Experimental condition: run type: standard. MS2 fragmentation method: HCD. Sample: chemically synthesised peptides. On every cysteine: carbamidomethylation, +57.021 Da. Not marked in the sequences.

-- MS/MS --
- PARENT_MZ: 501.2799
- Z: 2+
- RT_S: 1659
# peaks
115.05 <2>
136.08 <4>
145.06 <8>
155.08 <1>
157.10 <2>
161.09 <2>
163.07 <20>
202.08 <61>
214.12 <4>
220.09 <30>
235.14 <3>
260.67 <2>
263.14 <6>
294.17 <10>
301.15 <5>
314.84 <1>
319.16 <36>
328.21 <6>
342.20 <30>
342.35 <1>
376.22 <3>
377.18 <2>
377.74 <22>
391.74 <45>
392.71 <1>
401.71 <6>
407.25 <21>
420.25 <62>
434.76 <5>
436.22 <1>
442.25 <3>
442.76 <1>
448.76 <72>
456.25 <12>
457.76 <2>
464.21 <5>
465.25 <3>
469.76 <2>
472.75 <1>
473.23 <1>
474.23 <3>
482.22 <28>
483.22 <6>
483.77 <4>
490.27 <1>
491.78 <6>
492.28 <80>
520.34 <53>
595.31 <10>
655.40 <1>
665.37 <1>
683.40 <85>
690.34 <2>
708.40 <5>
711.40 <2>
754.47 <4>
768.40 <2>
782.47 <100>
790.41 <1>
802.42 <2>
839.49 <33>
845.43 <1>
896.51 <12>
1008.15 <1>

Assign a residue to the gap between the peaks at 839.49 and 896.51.
It works out to 57.02, which fits glycine (G) (residue mass 57.02).

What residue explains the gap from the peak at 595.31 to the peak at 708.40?
The observed gap, 113.09, agrees with the residue mass of leucine or isoleucine (L/I), 113.08.

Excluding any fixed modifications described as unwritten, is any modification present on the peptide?
No reportable modification.

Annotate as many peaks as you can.
y2 +GS	163.07
y3 +G	220.09
y4 +V	319.16
y5 +Y	482.22
y6 +L	595.31
y7 +L	708.40
b2 +RH	294.17
b3 +L	407.25
b4 +L	520.34
b4 2+	260.67
b5 +Y	683.40
b5 2+	342.20
b6 +V	782.47
b6 2+	391.74
b7 +G	839.49
b7 2+	420.25
b8 +G	896.51
b8 2+	448.76
y2-H2O	145.06
y3-H2O	202.08
y4-H2O	301.15
y5-H2O	464.21
a6	754.47
p-H2O 2+	492.28
GG internal	115.05
VG internal	157.10
VGG internal	214.12
YV-CO internal	235.14
YV internal	263.14
LYV internal	376.22
YVGG internal	377.18
imm Y	136.08

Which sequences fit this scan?
RHLLYVGGS [99%]

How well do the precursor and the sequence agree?
Error -0.2 ppm vs. calculated m/z 501.2800.